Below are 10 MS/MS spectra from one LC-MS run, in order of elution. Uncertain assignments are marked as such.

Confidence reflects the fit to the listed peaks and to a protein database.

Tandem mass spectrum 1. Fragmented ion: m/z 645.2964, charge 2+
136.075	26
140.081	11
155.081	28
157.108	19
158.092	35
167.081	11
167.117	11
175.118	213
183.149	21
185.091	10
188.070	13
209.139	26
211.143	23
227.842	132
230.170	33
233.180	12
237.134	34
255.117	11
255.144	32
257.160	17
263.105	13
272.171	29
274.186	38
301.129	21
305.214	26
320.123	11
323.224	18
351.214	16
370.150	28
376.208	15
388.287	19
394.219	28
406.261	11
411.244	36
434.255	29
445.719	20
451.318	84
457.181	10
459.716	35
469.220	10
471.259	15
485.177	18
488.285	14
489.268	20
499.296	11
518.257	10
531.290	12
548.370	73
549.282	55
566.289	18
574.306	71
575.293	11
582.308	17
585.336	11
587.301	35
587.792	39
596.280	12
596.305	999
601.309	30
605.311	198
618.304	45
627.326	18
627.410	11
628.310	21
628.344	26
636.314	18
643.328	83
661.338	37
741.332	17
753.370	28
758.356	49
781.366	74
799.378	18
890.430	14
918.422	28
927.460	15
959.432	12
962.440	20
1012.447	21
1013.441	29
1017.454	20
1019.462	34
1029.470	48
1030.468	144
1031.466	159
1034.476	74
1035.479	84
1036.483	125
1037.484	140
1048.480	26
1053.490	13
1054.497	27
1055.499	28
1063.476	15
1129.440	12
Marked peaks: y1 175.118; y2 274.186; y3 411.244; y4 574.306; b1 434.255; b2 549.282; y1-18 157.108; y1-17 158.092; y2-17 257.160; y3-17 394.219; y5-98 643.328; y6-98 758.356; b3-98 618.304; b4-98 781.366; b5-98 918.422; b5-98^2 459.716; a1 406.261; parent-98^2 596.305; int(HV-28) 209.139; int(HV) 237.134; int(YH) 301.129; immonium Y 136.075; cleaved tag 305.214
Proposed sequence: [TMTpro]-EDS[Phospho]YHVR
ID confidence: very strong
Formula: C46[13C]7H82N13[15N]2O20P
Cleavages seen: 6 of 6
From protein: Dual specificity protein kinase CLK2 (CLK2, P49760)
Residues whose order the peaks leave open: none

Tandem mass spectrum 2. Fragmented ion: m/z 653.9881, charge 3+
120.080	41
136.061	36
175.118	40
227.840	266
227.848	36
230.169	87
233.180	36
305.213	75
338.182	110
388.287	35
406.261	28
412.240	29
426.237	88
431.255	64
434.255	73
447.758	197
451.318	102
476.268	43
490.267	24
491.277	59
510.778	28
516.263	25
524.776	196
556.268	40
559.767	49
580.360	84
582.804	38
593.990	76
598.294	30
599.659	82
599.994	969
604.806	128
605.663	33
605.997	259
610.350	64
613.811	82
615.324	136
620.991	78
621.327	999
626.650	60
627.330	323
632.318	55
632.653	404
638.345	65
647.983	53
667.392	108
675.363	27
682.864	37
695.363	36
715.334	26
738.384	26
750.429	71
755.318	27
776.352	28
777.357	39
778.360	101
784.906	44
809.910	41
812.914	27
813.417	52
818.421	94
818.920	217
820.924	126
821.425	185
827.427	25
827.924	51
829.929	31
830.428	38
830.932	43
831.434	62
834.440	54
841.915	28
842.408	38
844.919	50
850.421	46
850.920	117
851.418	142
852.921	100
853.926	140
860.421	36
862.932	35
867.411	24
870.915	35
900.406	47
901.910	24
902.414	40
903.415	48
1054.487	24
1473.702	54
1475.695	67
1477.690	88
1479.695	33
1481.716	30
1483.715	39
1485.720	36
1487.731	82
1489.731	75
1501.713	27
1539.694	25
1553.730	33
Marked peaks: y1 451.318; y2 580.360; y3 667.392; b1 434.255; b2 491.277; b3 638.345; b4 695.363; b5^2 426.237; b6^2 490.267; b10^2 755.318; y4-64 750.429; b5-17 834.440; b7-98^2 524.776; b8-98^2 598.294; a1 406.261; a3 610.350; parent-98^3 621.327; parent-64^3 632.653; parent-18^3 647.983; immonium F 120.080; cleaved tag 305.213
Proposed sequence: [TMTpro]-EGFGRQS[Phospho]M[Oxidation]SEK[TMTpro]
ID confidence: very strong
Formula: C67[13C]14H133N18[15N]4O29PS
Cleavages seen: 9 of 10
From protein: Partitioning defective 3 homolog (PARD3, Q8TEW0)
Residues whose order the peaks leave open: S7-M8

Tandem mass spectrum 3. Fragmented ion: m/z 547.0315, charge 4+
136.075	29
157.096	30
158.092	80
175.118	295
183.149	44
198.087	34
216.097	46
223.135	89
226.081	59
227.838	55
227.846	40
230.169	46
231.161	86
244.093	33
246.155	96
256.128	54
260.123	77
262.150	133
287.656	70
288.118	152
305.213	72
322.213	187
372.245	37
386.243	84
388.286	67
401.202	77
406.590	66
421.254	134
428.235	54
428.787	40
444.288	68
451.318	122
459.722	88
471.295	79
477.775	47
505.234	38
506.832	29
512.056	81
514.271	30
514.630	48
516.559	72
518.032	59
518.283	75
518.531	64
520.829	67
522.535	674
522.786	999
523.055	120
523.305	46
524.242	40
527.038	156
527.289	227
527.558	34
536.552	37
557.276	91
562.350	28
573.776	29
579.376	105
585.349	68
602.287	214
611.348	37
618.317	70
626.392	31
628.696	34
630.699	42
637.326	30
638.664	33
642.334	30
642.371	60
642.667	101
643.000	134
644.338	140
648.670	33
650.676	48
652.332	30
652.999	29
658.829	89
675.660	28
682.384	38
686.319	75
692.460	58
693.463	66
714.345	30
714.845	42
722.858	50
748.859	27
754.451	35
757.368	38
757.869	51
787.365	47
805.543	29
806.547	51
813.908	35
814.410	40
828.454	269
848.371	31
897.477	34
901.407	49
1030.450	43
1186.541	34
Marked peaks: y1 175.118; y3^2 223.135; y4^2 287.656; y7^2 459.722; y8^2 524.242; y9^2 573.776; y10^2 602.287; y11^2 658.829; y12^2 722.858; b1^2 231.161; y1-17 158.092; y3-17 428.235; y4-17 557.276; y5-17 686.319; y6-17 787.365; y7-17 901.407; y8-17 1030.450; y10-17 1186.541; y12-17^2 714.345; y13-98^2 757.368; y14-98^2 813.908; b3-98^2 322.213; b4-98^2 386.243; b6-98^2 471.295; b7-98^2 520.829; b8-98^2 585.349; b9-98^2 642.371; parent-98^4 522.535; cleaved tag 305.213; parent-98^4 iso1 522.786; y12-17^2 iso1 714.845; y13-98^2 iso1 757.869; y14-98^2 iso1 814.410
Proposed sequence: [TMTpro]-RLS[Phospho]QIGVENTEENRR
ID confidence: very strong
Formula: C80[13C]7H151N28[15N]2O33P
Cleavages seen: 10 of 14
From protein: Fructose-bisphosphate aldolase C (ALDOC, P09972)
Residues whose order the peaks leave open: L2-S3, N9-E11, N13-R14

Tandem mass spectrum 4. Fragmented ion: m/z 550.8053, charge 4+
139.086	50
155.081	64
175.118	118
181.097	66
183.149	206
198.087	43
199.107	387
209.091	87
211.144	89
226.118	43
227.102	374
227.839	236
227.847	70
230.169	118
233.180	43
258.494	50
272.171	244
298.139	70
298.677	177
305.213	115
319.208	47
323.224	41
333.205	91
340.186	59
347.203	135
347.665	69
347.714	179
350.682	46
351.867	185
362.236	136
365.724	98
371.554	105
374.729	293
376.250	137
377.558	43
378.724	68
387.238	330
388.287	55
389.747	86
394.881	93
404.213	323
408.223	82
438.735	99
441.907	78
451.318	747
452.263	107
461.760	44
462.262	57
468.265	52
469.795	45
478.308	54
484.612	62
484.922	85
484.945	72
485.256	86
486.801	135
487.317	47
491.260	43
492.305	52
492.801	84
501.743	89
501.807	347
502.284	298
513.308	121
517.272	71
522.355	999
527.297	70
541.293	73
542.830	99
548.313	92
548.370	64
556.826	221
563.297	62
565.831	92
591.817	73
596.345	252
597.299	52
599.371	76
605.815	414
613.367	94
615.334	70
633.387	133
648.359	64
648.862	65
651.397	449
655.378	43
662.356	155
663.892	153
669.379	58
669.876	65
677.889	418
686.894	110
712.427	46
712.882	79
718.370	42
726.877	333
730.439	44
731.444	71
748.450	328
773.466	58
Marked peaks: y1 451.318; y2 522.355; y3 651.397; y4 748.450; y4^2 374.729; b6^2 541.293; b7^2 605.815; b7^3 404.213; b8^2 662.356; b8^3 441.907; b9^2 726.877; b9^3 484.922; b10^3 517.272; y3-18 633.387; y4-18 730.439; y4-18^2 365.724; b4-98 773.466; b4-98^2 387.238; b6-98^2 492.305; b7-98^2 556.826; b7-17^2 597.299; b8-98^2 613.367; b9-98^2 677.889; b9-17^2 718.370; int(PL-28) 183.149; int(EP-28) 199.107; int(EP-18) 209.091; int(PL) 211.144; int(EP) 227.102; int(PEA) 298.139; int(PLE) 340.186; int(LELE) 485.256; cleaved tag 305.213
Proposed sequence: [TMTpro]-RSRS[Phospho]PLELEPEAK[TMTpro]
ID confidence: strong
Could also be: [TMTpro]-RS[Phospho]RSPLELEPEAK[TMTpro], very weak
Too few site-determining ions to place the modification firmly.
Formula: C80[13C]14H161N22[15N]4O31P
Cleavages seen: 7 of 12
From protein: DNA damage-binding protein 2 (DDB2, Q92466)
Residues whose order the peaks leave open: R1-L6

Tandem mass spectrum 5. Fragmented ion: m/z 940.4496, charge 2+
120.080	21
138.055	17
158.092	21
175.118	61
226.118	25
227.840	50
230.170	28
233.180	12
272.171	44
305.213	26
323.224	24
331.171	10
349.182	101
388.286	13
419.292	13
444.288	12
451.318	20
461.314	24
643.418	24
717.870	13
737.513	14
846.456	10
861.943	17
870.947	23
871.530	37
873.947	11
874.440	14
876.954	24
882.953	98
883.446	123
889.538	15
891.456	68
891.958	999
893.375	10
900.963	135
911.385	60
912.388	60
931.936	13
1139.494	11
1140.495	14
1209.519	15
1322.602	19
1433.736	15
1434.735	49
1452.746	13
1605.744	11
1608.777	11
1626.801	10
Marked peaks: y1 175.118; y3 349.182; y8 911.385; y10 1139.494; b1 461.314; y1-17 158.092; y3-18 331.171; y8-18 893.375; b3-98 643.418; b5-98 871.530; b10-98 1433.736; parent-98^2 891.456; parent-17^2 931.936; cleaved tag 305.213; y8 iso1 912.388; y10 iso1 1140.495
Proposed sequence: [TMTpro]-RLS[Phospho]LDSSC[Carbamidomethyl]LDSSR
ID confidence: strong
Formula: C66[13C]7H128N21[15N]2O30PS
Cleavages seen: 5 of 12
From protein: Poly(A) polymerase gamma (PAPOLG, Q9BWT3)
Residues whose order the peaks leave open: L2-S3, L4-D5, S6-D10

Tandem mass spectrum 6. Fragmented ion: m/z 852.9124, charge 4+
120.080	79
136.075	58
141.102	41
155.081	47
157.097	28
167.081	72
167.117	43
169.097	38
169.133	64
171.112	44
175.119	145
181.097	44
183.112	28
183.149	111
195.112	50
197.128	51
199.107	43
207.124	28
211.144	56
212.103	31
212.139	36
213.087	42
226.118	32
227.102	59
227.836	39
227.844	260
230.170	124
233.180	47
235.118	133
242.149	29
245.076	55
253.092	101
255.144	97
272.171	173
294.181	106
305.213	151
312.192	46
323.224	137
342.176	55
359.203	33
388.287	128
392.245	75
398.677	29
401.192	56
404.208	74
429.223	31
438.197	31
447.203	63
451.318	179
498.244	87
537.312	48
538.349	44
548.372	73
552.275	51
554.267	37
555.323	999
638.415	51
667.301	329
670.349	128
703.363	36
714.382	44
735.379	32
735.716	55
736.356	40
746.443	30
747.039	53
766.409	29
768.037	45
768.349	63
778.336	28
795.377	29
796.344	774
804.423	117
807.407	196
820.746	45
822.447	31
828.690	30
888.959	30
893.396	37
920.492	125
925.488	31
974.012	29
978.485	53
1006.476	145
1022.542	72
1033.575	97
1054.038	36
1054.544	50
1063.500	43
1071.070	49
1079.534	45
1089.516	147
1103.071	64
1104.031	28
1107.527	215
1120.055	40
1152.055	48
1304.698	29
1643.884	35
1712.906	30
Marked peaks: y1 175.119; y2 272.171; y3 359.203; y5 555.323; y6 670.349; y7 807.407; y7^2 404.208; y8 920.492; y9 1033.575; y20^3 768.037; b1 392.245; b2 552.275; b3 667.301; b4 796.344; b5 893.396; b6 1006.476; b7 1107.527; y2-17 255.144; y3-17 342.176; y5-18 537.312; y19-98^2 1054.038; b4-18 778.336; b7-18 1089.516; a4 768.349; a6 978.485; a7 1079.534; int(PP-28) 167.117; int(PV-28) 169.133; int(TP-28) 171.112; int(TP-18) 181.097; int(PL-28) 183.149; int(PP) 195.112; int(PV) 197.128; int(TP) 199.107; int(PH-28) 207.124; int(PL) 211.144; int(DP) 213.087; int(EP) 227.102; int(PH) 235.118; int(LQ) 242.149; int(DE) 245.076; int(HD) 253.092; int(PLT-18) 294.181; int(PLT) 312.192; int(PPPH) 429.223; cleaved tag 305.213; y19-98^2 iso1 1054.544
Proposed sequence: [TMTpro]-SC[Carbamidomethyl]DEPLTPPPHS[Phospho]PTSM[Oxidation]LQLIHDPVSPR
ID confidence: moderate
Could also be: [TMTpro]-SC[Carbamidomethyl]DEPLTPPPHSPTS[Phospho]M[Oxidation]LQLIHDPVSPR, very weak; [TMTpro]-SC[Carbamidomethyl]DEPLTPPPHSPT[Phospho]SM[Oxidation]LQLIHDPVSPR, very weak
Too few site-determining ions to place the modification firmly.
From protein: Lysine-specific demethylase 2A (KDM2A, Q9Y2K7)

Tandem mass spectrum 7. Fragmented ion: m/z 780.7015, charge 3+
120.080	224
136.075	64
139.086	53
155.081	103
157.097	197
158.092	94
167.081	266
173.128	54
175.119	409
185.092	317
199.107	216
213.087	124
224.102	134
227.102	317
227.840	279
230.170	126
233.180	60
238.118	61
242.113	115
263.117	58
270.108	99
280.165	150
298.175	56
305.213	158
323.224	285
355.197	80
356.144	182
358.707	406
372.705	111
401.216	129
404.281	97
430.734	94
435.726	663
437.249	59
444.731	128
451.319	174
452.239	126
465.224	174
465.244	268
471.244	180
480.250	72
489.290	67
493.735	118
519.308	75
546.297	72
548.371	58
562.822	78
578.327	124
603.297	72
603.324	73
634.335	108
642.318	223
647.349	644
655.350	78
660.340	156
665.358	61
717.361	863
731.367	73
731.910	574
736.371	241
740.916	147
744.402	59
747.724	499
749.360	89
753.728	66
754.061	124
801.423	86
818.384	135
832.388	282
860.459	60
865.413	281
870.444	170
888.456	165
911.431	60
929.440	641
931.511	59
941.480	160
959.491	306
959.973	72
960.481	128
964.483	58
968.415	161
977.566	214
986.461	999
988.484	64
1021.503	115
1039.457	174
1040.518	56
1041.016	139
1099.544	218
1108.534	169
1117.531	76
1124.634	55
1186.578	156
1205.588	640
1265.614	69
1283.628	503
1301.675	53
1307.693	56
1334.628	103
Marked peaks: y1 175.119; y6 546.297; y7 603.324; y8 660.340; y9 717.361; y10 832.388; y11 929.440; y11^2 465.224; y12 986.461; y12^2 493.735; y13 1099.544; y14 1186.578; y15 1283.628; y15^2 642.318; b1 465.244; b2 578.327; y1-17 158.092; y11-18 911.431; y15-18 1265.614; b3-98 647.349; b4-98 744.402; b5-98 801.423; b6-98 888.456; b6-18 968.415; b7-98 959.491; b7-18 1039.457; a1 437.249; int(PGS-18) 224.102; int(PGS) 242.113; int(GPD) 270.108; int(PSL-18) 280.165; int(PSL) 298.175; int(PSLG) 355.197; cleaved tag 305.213
Proposed sequence: [TMTpro]-C[Carbamidomethyl]LS[Phospho]PGSAPSLGPDGGGGGSGLR
ID confidence: very strong
Formula: C87[13C]7H156N27[15N]2O36PS
Cleavages seen: 13 of 21
From protein: Transcription factor SOX-10 (SOX10, P56693)
Residues whose order the peaks leave open: S3-A7, G17-L21

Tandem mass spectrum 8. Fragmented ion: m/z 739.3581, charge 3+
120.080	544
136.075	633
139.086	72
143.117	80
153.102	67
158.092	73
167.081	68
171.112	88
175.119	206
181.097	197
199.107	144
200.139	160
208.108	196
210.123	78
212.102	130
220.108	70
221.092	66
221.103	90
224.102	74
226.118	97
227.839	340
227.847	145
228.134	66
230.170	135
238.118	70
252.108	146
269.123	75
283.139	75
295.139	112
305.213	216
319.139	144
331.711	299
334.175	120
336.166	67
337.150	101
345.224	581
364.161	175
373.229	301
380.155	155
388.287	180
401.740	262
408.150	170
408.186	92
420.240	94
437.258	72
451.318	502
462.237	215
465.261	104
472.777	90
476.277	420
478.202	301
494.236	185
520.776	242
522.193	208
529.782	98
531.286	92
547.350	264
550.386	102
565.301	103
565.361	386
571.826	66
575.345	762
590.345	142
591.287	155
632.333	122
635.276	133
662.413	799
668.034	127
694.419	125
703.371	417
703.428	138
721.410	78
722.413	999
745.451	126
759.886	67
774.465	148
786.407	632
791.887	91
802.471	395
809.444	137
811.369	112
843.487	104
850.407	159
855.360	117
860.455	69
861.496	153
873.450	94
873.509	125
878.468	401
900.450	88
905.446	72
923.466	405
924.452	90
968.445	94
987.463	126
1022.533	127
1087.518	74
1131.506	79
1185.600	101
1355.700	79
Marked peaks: y1 451.318; y2 565.361; y3 662.413; y3^2 331.711; y5 900.450; b2 476.277; b3 575.345; b4 722.413; b5 809.444; y4-98 745.451; y4-98^2 373.229; y5-98 802.471; y5-98^2 401.740; y6-98 873.509; y6-98^2 437.258; y7-98^2 472.777; y9-98^2 571.826; b6-98 878.468; a3 547.350; a4 694.419; int(VFS) 334.175; immonium F 120.080; cleaved tag 305.213
Proposed sequence: [TMTpro]-GNVFSS[Phospho]PTAAGT[Phospho]PNK[TMTpro]
ID confidence: very strong
Formula: C78[13C]14H150N20[15N]4O34P2
Cleavages seen: 8 of 14
From protein: Caldesmon (CALD1, Q05682)
Residues whose order the peaks leave open: G1-N2, S6-A10, G11-T12

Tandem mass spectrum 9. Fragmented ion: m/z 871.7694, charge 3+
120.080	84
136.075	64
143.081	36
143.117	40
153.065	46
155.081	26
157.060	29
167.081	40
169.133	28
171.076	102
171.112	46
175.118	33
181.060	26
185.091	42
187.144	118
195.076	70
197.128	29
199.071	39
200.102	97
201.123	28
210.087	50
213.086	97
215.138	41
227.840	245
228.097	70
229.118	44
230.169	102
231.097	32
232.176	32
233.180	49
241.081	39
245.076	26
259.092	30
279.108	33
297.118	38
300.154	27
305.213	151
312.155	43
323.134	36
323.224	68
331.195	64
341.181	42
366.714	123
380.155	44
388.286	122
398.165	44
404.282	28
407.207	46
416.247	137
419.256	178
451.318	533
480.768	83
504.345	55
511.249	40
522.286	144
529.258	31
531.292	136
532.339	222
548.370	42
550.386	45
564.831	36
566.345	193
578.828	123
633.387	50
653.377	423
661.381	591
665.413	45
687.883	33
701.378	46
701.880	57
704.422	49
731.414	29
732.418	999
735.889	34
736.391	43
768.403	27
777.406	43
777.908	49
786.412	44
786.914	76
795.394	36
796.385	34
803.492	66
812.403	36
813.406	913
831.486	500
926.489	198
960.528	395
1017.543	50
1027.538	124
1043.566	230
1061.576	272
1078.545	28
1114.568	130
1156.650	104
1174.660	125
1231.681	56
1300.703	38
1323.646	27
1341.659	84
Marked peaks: y1 451.318; y2 566.345; y3 653.377; y4 813.406; y4^2 407.207; y5 926.489; y6 1027.538; y7 1114.568; b1 419.256; b2 532.339; b3 661.381; b4 732.418; b5 831.486; b6 960.528; b7 1061.576; b8 1174.660; b9 1231.681; y4-18 795.394; y4-17 796.385; y10-98 1341.659; b7-18 1043.566; b8-18 1156.650; b10-98 1300.703; a2 504.345; a3 633.387; a4 704.422; a5 803.492; int(AV-28) 143.117; int(AV) 171.112; int(TL-28) 187.144; int(TL-18) 197.128; int(VE-28) 201.123; int(ET-18) 213.086; int(TL) 215.138; int(VE) 229.118; int(ET) 231.097; int(EAV) 300.154; cleaved tag 305.213
Proposed sequence: [TMTpro]-NLEAVETLGS[Phospho]TSTIC[Carbamidomethyl]SDK[TMTpro]
ID confidence: moderate
Could also be: [TMTpro]-NLEAVETLGST[Phospho]STIC[Carbamidomethyl]SDK[TMTpro], very weak
Too few site-determining ions to place the modification firmly.

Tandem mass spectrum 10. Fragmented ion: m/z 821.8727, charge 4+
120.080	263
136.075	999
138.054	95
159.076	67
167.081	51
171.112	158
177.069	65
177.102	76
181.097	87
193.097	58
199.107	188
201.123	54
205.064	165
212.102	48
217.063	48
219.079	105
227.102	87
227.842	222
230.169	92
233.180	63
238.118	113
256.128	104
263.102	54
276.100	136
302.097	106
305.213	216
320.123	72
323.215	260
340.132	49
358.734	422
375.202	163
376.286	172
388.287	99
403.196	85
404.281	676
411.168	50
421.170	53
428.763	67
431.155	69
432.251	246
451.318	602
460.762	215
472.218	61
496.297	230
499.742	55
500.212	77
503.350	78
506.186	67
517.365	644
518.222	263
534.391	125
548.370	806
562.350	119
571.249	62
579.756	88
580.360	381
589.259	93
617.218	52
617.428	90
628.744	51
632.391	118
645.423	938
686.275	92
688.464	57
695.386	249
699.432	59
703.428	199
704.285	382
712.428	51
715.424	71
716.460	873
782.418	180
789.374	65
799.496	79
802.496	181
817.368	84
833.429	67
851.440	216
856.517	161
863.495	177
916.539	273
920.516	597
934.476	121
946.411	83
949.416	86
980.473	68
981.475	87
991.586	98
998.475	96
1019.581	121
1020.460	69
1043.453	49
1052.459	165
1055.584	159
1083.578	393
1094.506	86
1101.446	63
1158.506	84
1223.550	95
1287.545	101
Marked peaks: y1 451.318; y2 580.360; y3 695.386; y4 782.418; y5 949.416; y7^2 628.744; y16^2 1101.446; b1 404.281; b2 517.365; b3 645.423; b4 716.460; b5 863.495; b6 920.516; b7 1083.578; y2-18 562.350; y5-98 851.440; y6-98 998.475; y6-98^2 499.742; y7-98 1158.506; y7-98^2 579.756; y8-98 1287.545; y16-98^2 1052.459; b4-17 699.432; b5-64 799.496; b6-64 856.517; b7-64 1019.581; a1 376.286; a3 617.428; a4 688.464; a7 1055.584; parent-18^4 817.368; int(TG) 159.076; int(PT-28) 171.112; int(M[Oxidation]G-28) 177.069; int(PT-18) 181.097; int(PT) 199.107; int(M[Oxidation]G) 205.064; int(AM[Oxidation]) 219.079; int(PTG-18) 238.118; int(PTG) 256.128; int(FD) 263.102; int(AM[Oxidation]G) 276.100; int(DAD) 302.097; int(GFD) 320.123; int(PTGF) 403.196; int(TGFD) 421.170; int(PTGFD) 518.222; int(PTGFDA) 589.259; immonium F 120.080; immonium Y 136.075; cleaved tag 305.213
Proposed sequence: [TMTpro]-VLQAM[Oxidation]GYPTGFDADIEC[Carbamidomethyl]M[Oxidation]S[Phospho]SDEK[TMTpro]
ID confidence: very strong
Formula: C124[13C]14H217N28[15N]4O51PS3
Cleavages seen: 13 of 22
From protein: Spermatid perinuclear RNA-binding protein (STRBP, Q96SI9)
Residues whose order the peaks leave open: P8-E16, C17-M18

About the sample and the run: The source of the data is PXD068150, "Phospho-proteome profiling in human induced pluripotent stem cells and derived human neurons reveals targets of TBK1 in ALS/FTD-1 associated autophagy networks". The sample analysed here came from Homo sapiens. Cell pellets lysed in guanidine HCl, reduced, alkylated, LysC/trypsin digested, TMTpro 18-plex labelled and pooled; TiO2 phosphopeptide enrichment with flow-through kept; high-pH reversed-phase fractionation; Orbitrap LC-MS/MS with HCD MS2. Conditions of this sample: method: TMTpro 18-plex, Orbitrap HCD MS2. Digestion: trypsin. Fragmentation was done with HCD.